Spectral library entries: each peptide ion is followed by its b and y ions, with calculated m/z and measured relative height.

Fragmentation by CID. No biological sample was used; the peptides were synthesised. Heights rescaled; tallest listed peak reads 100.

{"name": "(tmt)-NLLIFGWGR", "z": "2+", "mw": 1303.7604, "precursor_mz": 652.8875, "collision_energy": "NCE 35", "msms": [[232.140, 2, "y2"], [344.213, 55, "b1"], [418.220, 5, "y3"], [457.297, 62, "b2"], [475.241, 20, "y4"], [570.381, 100, "b3"], [622.310, 48, "y5"], [683.465, 81, "b4"], [735.394, 50, "y6"], [830.534, 38, "b5"], [848.478, 60, "y7"], [887.555, 49, "b6"], [961.562, 38, "y8"], [1073.635, 10, "b7"], [1130.656, 16, "b8"]]}

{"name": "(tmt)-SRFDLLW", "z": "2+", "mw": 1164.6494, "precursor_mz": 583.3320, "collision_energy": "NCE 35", "msms": [[205.097, 5, "y1"], [318.181, 3, "y2"], [368.203, 100, "b4^2+"], [425.235, 30, "y6^2+"], [431.265, 2, "y3"], [473.303, 3, "b2"], [481.287, 57, "b6^2+"], [546.292, 1, "y4"], [735.399, 6, "b4"], [848.483, 7, "b5"], [849.462, 3, "y6"], [961.567, 15, "b6"]]}

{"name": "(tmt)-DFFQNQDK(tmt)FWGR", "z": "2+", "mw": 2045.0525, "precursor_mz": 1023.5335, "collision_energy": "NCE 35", "msms": [[345.197, 8, "b1"], [418.220, 2, "y3"], [492.266, 6, "b2"], [565.288, 4, "y4"], [639.334, 7, "b3"], [640.341, 3, "y8^2+"], [704.370, 2, "y9^2+"], [741.393, 3, "b8^2+"], [767.393, 11, "b4"], [777.904, 3, "y10^2+"], [814.927, 6, "b9^2+"], [851.439, 100, "y11^2+"], [881.435, 8, "b5"], [907.967, 3, "b10^2+"], [922.546, 98, "y5"], [936.478, 12, "b11^2+"], [1009.494, 4, "b6"], [1037.573, 4, "y6"], [1124.521, 77, "b7"], [1165.632, 3, "y7"], [1279.674, 8, "y8"], [1407.733, 4, "y9"], [1481.779, 3, "b8"], [1554.802, 4, "y10"], [1628.847, 3, "b9"], [1701.870, 8, "y11"], [1814.927, 2, "b10"], [1871.948, 6, "b11"]]}

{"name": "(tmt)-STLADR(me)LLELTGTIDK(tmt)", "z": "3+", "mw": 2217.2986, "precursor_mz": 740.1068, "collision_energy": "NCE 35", "msms": [[302.697, 1, "y3^2+"], [317.202, 4, "b1"], [376.276, 67, "y1"], [381.732, 1, "y5^2+"], [418.250, 4, "b2"], [432.255, 1, "y6^2+"], [444.261, 7, "b6^2+"], [488.797, 2, "y7^2+"], [491.303, 24, "y2"], [500.803, 3, "b7^2+"], [531.334, 8, "b3"], [553.319, 1, "y8^2+"], [557.345, 12, "b8^2+"], [602.371, 10, "b4"], [604.387, 20, "y3"], [621.866, 54, "b9^2+"], [666.403, 5, "y10^2+"], [678.408, 19, "b10^2+"], [705.434, 21, "y4"], [717.398, 50, "b5"], [728.932, 23, "b11^2+"], [751.461, 45, "y11^2+"], [757.443, 11, "b12^2+"], [762.456, 25, "y5"], [807.967, 20, "b13^2+"], [808.975, 14, "y12^2+"], [844.493, 7, "y13^2+"], [863.504, 22, "y6"], [864.509, 26, "b14^2+"], [887.515, 1, "b6"], [901.035, 9, "y14^2+"], [922.022, 100, "b15^2+"], [951.559, 10, "y15^2+"], [976.588, 16, "y7"], [1000.599, 3, "b7"], [1105.630, 5, "y8"], [1113.683, 2, "b8"], [1218.714, 3, "y9"], [1242.725, 3, "b9"], [1331.798, 2, "y10"], [1355.810, 2, "b10"], [1687.979, 2, "y13"]]}

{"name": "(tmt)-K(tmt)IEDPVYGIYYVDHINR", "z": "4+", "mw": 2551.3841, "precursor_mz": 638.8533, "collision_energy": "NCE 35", "msms": [[270.156, 6, "y4^2+"], [289.162, 4, "y2"], [294.218, 3, "b1^2+"], [327.670, 4, "y5^2+"], [350.760, 2, "b2^2+"], [377.204, 5, "y6^2+"], [402.246, 7, "y3"], [415.281, 4, "b3^2+"], [417.216, 3, "y10^3+"], [458.735, 7, "y7^2+"], [471.570, 7, "y11^3+"], [472.794, 59, "b4^2+"], [504.593, 3, "y12^3+"], [521.321, 8, "b5^2+"], [536.944, 2, "y13^3+"], [539.305, 24, "y4"], [540.267, 22, "y8^2+"], [570.855, 38, "b6^2+"], [575.286, 3, "y14^3+"], [587.428, 4, "b1"], [596.809, 6, "y9^2+"], [618.300, 14, "y15^3+"], [625.320, 12, "y10^2+"], [652.387, 9, "b7^2+"], [654.332, 22, "y5"], [655.995, 4, "y16^3+"], [680.897, 100, "b8^2+"], [700.512, 3, "b2"], [706.852, 4, "y11^2+"], [717.722, 8, "b14^3+"], [737.440, 80, "b9^2+"], [753.400, 25, "y6"], [755.417, 10, "b15^3+"], [756.386, 6, "y12^2+"], [793.431, 8, "b16^3+"], [804.912, 35, "y13^2+"], [818.971, 53, "b10^2+"], [829.555, 2, "b3"], [862.426, 3, "y14^2+"], [900.503, 15, "b11^2+"], [916.464, 21, "y7"], [926.947, 1, "y15^2+"], [944.582, 6, "b4"], [983.489, 1, "y16^2+"], [1007.551, 10, "b13^2+"], [1079.527, 11, "y8"], [1192.611, 1, "y9"], [1249.632, 1, "y10"]]}

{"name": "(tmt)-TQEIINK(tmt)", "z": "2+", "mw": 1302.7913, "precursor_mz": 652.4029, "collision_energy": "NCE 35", "msms": [[331.218, 21, "b1"], [358.747, 3, "y4^2+"], [376.276, 36, "y1"], [423.268, 2, "y5^2+"], [459.276, 23, "b2"], [487.298, 4, "y6^2+"], [490.319, 54, "y2"], [588.319, 100, "b3"], [603.403, 64, "y3"], [701.403, 53, "b4"], [716.487, 64, "y4"], [814.487, 44, "b5"], [845.529, 30, "y5"], [928.530, 25, "b6"], [973.588, 32, "y6"]]}

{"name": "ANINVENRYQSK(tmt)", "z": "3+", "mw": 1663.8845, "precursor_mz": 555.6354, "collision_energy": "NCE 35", "msms": [[186.087, 10, "b2"], [296.187, 1, "y3^2+"], [299.171, 7, "b3"], [376.276, 12, "y1"], [377.718, 4, "y4^2+"], [413.214, 6, "b4"], [455.769, 16, "y5^2+"], [463.308, 31, "y2"], [512.283, 40, "b5"], [537.770, 15, "b9^2+"], [577.312, 97, "y7^2+"], [591.366, 12, "y3"], [601.799, 21, "b10^2+"], [626.846, 50, "y8^2+"], [641.325, 5, "b6"], [645.315, 7, "b11^2+"], [683.867, 100, "y9^2+"], [740.409, 41, "y10^2+"], [754.430, 11, "y4"], [755.368, 16, "b7"], [797.431, 1, "y11^2+"], [911.469, 2, "b8"], [1074.533, 2, "b9"]]}

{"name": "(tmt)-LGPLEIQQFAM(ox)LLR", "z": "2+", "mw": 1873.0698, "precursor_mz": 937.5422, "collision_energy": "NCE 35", "msms": [[343.254, 50, "b1"], [400.276, 33, "b2"], [401.287, 17, "y3"], [497.328, 6, "b3"], [548.323, 6, "y4"], [610.413, 17, "b4"], [739.455, 83, "b5"], [766.428, 17, "y6"], [852.539, 50, "b6"], [894.487, 100, "y7"], [980.598, 22, "b7"], [1022.545, 22, "y8"], [1108.656, 22, "b8"], [1135.629, 33, "y9"], [1255.725, 17, "b9"], [1264.672, 11, "y10"], [1326.762, 28, "b10"], [1473.797, 6, "b11"], [1474.809, 33, "y12"], [1531.830, 39, "y13"], [1699.965, 17, "b13"]]}

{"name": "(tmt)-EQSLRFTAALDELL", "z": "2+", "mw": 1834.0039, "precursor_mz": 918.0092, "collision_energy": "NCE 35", "msms": [[359.213, 2, "b1"], [487.271, 2, "b2"], [546.306, 2, "b7^2+"], [574.303, 2, "b3"], [581.825, 2, "b8^2+"], [617.343, 7, "b9^2+"], [673.885, 11, "b10^2+"], [674.877, 2, "y12^2+"], [687.387, 2, "b4"], [731.399, 100, "b11^2+"], [738.906, 1, "y13^2+"], [744.414, 2, "y7"], [795.920, 69, "b12^2+"], [843.489, 6, "b5"], [845.461, 4, "y8"], [852.462, 45, "b13^2+"], [990.557, 2, "b6"], [1091.605, 2, "b7"], [1148.631, 1, "y10"], [1162.642, 3, "b8"], [1233.679, 3, "b9"], [1261.715, 1, "y11"], [1346.763, 2, "b10"], [1348.747, 1, "y12"], [1461.790, 2, "b11"], [1476.806, 2, "y13"], [1590.833, 2, "b12"]]}

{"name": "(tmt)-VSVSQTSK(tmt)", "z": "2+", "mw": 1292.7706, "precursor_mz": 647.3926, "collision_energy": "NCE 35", "msms": [[329.239, 35, "b1"], [376.276, 27, "y1"], [416.271, 26, "b2"], [439.761, 1, "y6^2+"], [463.308, 23, "y2"], [515.339, 31, "b3"], [564.355, 29, "y3"], [602.371, 23, "b4"], [692.414, 18, "y4"], [730.430, 14, "b5"], [779.446, 63, "y5"], [831.477, 17, "b6"], [878.514, 26, "y6"], [918.509, 10, "b7"], [965.547, 100, "y7"]]}

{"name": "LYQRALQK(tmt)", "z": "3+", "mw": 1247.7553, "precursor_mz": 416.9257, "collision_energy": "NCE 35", "msms": [[252.671, 2, "y2^2+"], [277.155, 10, "b2"], [309.213, 1, "y3^2+"], [373.221, 5, "b6^2+"], [376.276, 7, "y1"], [405.213, 2, "b3"], [422.782, 5, "y5^2+"], [437.251, 1, "b7^2+"], [486.811, 100, "y6^2+"], [504.334, 10, "y2"], [561.314, 1, "b4"], [568.343, 20, "y7^2+"]]}

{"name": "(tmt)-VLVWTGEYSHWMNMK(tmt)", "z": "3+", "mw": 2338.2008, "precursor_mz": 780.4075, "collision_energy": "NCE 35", "msms": [[329.239, 6, "b1"], [376.276, 25, "y1"], [376.703, 6, "y4^2+"], [442.323, 10, "b2"], [507.316, 15, "y2"], [538.273, 21, "y6^2+"], [541.391, 18, "b3"], [581.789, 6, "y7^2+"], [621.359, 47, "y3"], [663.320, 10, "y8^2+"], [701.372, 41, "b10^2+"], [727.470, 15, "b4"], [752.400, 100, "y4"], [756.352, 13, "y10^2+"], [794.411, 35, "b11^2+"], [806.876, 4, "y11^2+"], [828.518, 12, "b5"], [859.932, 31, "b12^2+"], [885.540, 6, "b6"], [899.916, 6, "y12^2+"], [916.953, 15, "b13^2+"], [938.479, 65, "y5"], [949.450, 7, "y13^2+"], [982.473, 16, "b14^2+"], [1005.992, 5, "y14^2+"], [1014.582, 28, "b7"], [1075.538, 10, "y6"], [1162.570, 5, "y7"], [1177.646, 15, "b8"], [1264.677, 27, "b9"], [1325.633, 2, "y8"], [1401.736, 3, "b10"]]}